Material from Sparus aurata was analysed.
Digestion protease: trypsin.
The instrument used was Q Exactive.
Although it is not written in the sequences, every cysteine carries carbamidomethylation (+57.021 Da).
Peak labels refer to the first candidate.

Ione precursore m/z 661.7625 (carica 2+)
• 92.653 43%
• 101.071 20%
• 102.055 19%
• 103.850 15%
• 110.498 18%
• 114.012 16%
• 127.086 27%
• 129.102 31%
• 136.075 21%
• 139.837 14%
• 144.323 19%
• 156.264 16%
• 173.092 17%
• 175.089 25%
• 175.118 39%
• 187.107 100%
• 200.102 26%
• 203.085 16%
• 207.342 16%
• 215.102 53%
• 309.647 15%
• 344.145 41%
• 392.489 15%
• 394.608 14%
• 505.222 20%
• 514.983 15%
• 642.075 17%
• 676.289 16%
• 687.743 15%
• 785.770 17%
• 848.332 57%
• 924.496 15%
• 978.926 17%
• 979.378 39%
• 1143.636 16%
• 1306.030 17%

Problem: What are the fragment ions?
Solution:
ion	m/z
y1 +R	175.118
y5	676.289
y7 +GD	848.332
y8 +M	979.378
b2 +DV	215.102
b3 +E	344.145
a2	187.107
immonium Q	101.071
immonium E	102.055

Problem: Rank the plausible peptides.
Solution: DVEMGDEEQDR (0.99)